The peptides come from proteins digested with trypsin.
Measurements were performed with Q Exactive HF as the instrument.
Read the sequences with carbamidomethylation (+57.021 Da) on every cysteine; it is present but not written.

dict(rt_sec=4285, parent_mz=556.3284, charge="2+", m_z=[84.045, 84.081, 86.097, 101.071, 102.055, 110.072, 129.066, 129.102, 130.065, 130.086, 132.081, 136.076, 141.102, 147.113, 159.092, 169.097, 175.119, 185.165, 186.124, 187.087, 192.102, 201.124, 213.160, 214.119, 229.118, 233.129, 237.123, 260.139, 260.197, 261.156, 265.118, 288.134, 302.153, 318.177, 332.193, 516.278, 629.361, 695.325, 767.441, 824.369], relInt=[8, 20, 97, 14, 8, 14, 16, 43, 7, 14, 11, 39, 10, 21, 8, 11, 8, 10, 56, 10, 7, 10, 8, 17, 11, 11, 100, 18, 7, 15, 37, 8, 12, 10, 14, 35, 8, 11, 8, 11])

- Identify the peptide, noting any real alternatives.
  NVLGVLPTGGGK
Estimated probability: 99%

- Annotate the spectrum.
  86.097: imm(L/I), 186.124: a(2), 129.102: y(1)-H2O, 516.278: y(6), 147.113: y(1), 84.081: imm(K-NH3), 214.119: b(2), 261.156: y(3), 130.086: y(1)-NH3, 318.177: y(4), 767.441: y(9)-H2O, 629.361: y(7)

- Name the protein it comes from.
  DNA helicase RecQ (recQ, A0A0U1MFR9), residues 31 to 42 (shared; other genes: 8).

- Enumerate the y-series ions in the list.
  y1, y3, y4, y6 and y7.